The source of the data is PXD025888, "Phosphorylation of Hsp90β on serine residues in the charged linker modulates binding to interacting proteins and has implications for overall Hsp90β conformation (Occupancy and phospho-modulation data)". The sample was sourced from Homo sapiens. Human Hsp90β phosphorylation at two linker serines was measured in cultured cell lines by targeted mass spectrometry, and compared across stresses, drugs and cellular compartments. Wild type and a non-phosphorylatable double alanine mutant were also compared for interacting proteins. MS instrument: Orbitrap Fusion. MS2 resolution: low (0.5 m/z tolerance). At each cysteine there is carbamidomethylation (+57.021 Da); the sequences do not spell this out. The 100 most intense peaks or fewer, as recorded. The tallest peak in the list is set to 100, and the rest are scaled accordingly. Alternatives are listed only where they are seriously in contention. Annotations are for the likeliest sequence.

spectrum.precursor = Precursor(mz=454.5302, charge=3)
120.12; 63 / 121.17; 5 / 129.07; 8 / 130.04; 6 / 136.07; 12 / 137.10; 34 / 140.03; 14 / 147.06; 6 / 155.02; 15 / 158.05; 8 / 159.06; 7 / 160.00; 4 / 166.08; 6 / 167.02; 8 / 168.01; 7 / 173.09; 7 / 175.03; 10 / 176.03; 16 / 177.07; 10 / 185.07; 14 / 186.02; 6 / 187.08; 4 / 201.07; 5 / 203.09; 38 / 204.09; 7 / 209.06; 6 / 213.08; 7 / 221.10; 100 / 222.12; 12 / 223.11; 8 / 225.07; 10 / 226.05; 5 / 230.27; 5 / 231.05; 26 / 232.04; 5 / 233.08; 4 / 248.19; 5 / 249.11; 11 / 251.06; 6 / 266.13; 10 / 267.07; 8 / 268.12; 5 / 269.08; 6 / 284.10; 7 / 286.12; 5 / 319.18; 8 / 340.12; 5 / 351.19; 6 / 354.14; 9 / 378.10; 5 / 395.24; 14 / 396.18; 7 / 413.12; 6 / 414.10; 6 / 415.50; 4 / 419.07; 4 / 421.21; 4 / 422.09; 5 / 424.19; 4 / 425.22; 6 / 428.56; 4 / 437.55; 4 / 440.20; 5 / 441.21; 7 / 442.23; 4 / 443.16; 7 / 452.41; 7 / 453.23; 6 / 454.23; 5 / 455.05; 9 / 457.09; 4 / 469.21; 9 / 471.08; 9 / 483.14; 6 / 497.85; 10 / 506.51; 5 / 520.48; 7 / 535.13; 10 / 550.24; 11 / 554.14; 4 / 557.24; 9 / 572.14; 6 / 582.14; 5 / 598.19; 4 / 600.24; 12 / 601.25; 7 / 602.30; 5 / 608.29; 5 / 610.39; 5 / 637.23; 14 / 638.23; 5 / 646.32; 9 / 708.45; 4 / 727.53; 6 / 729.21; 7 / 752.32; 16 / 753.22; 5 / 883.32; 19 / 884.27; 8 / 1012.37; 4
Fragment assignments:
155.02	y1
284.10	y2
413.12	y3
550.24	y4
637.23	y5
319.18	y5++
752.32	y6
883.32	y7
1012.37	y8
557.24	y9++
249.11	b2
137.10	y1-H2O
266.13	y2-H2O
395.24	y3-H2O
497.85	y8-H2O++
231.05	b2-H2O
354.14	b6-H2O++
221.10	a2
120.12	imm(F)
638.23	y5 isotope
753.22	y6 isotope
884.27	y7 isotope
Plausible peptides:
1) TFTEMDSHEEK(+8) (confident)
PTMs: a heavy SILAC label on K11
Formula: C50[13C]6H84N12[15N]2O23S
Precursor neutral mass: 1360.569 Da